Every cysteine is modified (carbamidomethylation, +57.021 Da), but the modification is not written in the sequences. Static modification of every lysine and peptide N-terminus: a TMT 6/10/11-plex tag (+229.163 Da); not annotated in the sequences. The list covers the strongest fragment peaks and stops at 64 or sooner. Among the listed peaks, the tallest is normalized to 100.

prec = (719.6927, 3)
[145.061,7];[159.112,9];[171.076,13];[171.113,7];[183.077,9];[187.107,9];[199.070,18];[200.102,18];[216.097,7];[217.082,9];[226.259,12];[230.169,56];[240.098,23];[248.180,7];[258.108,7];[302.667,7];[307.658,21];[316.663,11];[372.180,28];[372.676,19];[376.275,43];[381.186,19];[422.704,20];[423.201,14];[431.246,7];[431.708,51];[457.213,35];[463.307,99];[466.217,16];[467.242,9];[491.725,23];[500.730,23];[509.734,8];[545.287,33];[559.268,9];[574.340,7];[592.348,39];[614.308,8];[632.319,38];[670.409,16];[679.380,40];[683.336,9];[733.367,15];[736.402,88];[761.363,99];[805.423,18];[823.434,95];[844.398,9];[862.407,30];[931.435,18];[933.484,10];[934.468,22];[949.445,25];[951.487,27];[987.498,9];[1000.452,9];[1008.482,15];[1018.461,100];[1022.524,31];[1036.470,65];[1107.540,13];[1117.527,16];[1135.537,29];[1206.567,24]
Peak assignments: 376.275 y1 +K, 463.307 y2 +S, 592.348 y3 +E, 679.380 y4 +S, 736.402 y5 +G, 823.434 y6 +S, 951.487 y7 +Q, 1022.524 y8 +A, 431.246 b2 +SN, 545.287 b3 +N, 632.319 b4 +S, 761.363 b5 +E, 862.407 b6 +T, 949.445 b7 +S, 1036.470 b8 +S, 1135.537 b9 +V, 1206.567 b10 +A, 574.340 y3-H2O, 805.423 y6-H2O, 933.484 y7-H2O, 934.468 y7-NH3, 467.242 y7-H2O++, 614.308 b4-H2O, 844.398 b6-H2O, 931.435 b7-H2O, 1018.461 b8-H2O, 1117.527 b9-H2O, 733.367 a5, 1008.482 a8, 1107.540 a9, 145.061 int. SG, 159.112 int. SV-CO, 171.113 int. VA, 187.107 int. SV, 199.070 int. SE-H2O, 200.102 int. AQ, 216.097 int. QS, 217.082 int. SE, 230.169 cleaved tag
Likeliest peptide: SNNSETSSVAQSGSESK [secure]
Formula: C80[13C]8H147N23[15N]2O37
Theoretical neutral mass: 2156.0599 Da
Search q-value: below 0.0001
Precursor neutral mass: 2156.056 Da
Residues whose order the peaks leave open: S1-N2

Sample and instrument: Biological source: Homo sapiens. Sample details: strain: SaOS-2; material: osteosarcoma cells; tmt mix: MST4 overexpression and empty vector control, three replicates each. Digestion: trypsin. Instrument: Orbitrap Fusion, HCD.